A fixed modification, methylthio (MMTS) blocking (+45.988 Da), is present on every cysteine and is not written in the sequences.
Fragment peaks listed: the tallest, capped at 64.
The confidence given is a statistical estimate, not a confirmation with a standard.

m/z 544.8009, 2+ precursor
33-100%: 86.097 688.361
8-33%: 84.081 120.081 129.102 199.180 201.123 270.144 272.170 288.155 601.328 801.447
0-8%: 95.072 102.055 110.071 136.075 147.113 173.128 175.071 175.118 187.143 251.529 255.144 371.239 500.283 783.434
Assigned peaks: 175.118 is y1, 272.170 is y2, 371.239 is y3, 500.283 is y4, 601.328 is y5, 688.361 is y6, 801.447 is y7, 175.071 is b2, 288.155 is b3, 255.144 is y2-NH3, 783.434 is y7-H2O, 270.144 is b3-H2O, 173.128 is int(SL-CO), 201.123 is int(SL), 86.097 is imm(L/I), 102.055 is imm(E)
Match: SSLLSTEVPR - 0.99
Mods: none | Molecular formula: C46H81N13O17 | Error: -0.1 ppm | Intensity explained: 79% | Cleavages seen: 8 of 9 | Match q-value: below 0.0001 | Protein: 6-phosphofructo-2-kinase 2 (PFK27, Q12471) | Organism: Saccharomyces cerevisiae | Measured neutral mass: 1087.587 Da | Order not shown by the fragments: none

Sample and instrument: Species of origin: Saccharomyces cerevisiae. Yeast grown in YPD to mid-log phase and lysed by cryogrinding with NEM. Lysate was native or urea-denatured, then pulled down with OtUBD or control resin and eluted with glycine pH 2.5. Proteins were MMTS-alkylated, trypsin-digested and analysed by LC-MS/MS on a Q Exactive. Recorded for this sample: material: whole cell lysate, affinity pulldown eluate; medium: YPD; time: mid-exponential phase. The protease here was trypsin. Mass spectrometer: Q Exactive.